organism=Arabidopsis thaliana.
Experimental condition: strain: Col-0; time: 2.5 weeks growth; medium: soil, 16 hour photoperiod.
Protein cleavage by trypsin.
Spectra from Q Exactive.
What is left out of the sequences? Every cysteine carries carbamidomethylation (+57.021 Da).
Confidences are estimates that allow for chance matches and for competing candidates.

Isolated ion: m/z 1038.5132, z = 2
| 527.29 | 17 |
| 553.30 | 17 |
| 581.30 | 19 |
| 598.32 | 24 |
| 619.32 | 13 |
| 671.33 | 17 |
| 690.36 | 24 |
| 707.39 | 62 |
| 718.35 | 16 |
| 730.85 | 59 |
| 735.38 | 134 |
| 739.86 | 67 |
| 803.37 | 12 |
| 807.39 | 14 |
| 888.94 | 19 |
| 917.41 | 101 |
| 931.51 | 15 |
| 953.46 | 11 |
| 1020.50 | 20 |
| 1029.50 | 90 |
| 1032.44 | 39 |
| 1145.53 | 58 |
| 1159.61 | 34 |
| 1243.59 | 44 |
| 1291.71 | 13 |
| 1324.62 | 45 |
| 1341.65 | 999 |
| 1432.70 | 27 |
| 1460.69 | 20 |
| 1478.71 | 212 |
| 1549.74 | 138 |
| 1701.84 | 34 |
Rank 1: GLENLAHPVLDNAQNDAER (confidence 99%)
Theoretical neutral mass: 2075.0032 Da
Explained intensity: 93%
Stretches of unproven order: G1-L2, N4-L5, P8-V9, A13-D16, A17-R19
Assigned peaks:
527.29  b5+
581.30  b6-NH3+
598.32  b6+
671.33  y12++
707.39  a7+
718.35  b7-NH3+
730.85  y13-H2O++
735.38  b7+
739.86  y13++
803.37  y7+
888.94  y16++
917.41  y8+
931.51  b9+
953.46  y17++
1029.50  p-H2O++
1032.44  y9+
1145.53  y10+
1159.61  b11+
1324.62  y12-NH3+
1341.65  y12+
1460.69  y13-H2O+
1478.71  y13+
1549.74  y14+
1701.84  b16+